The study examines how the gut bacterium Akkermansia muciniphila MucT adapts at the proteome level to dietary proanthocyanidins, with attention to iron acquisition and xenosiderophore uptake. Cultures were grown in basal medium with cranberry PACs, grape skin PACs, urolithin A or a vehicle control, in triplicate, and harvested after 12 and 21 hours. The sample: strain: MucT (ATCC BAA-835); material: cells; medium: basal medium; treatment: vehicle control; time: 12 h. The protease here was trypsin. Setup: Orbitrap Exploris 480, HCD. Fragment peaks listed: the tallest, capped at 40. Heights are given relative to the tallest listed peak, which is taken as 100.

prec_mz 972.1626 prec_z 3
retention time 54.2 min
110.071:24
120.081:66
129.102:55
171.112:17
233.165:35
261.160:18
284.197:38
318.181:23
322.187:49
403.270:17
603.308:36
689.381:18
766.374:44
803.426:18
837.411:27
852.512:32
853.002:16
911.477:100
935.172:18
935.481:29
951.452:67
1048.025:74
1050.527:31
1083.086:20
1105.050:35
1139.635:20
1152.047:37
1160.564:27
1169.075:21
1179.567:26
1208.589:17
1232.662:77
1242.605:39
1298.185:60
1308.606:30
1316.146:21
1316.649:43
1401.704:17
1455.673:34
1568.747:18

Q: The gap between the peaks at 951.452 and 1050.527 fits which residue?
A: The two peaks differ by 99.075; this matches valine (V), residue mass 99.068.

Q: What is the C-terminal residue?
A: R, arginine.

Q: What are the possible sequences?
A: IGLFFQNPEATKLFEEVNAYGEELR (high)

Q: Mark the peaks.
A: 120.081 is imm(F), 171.112 is b2, 233.165 is LF-CO internal, 261.160 is LF internal, 284.197 is b3, 318.181 is GLF internal, 603.308 is y5, 766.374 is y6, 837.411 is y7, 951.452 is y8, 1048.025 is y18++, 1050.527 is y9, 1105.050 is y19++, 1160.564 is y20-NH3++, 1169.075 is y20++, 1179.567 is y10, 1242.605 is y21++, 1308.606 is y11, 1316.146 is y22++, 1316.649 is y22++ 13C, 1455.673 is y12, 1568.747 is y13

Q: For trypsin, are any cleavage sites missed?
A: Cleavage did not occur after K12; the total is 1.

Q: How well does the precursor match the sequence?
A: Taking 972.1589 as the calculated m/z, the error equals +3.8 ppm.

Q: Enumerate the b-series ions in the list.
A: b2 and b3.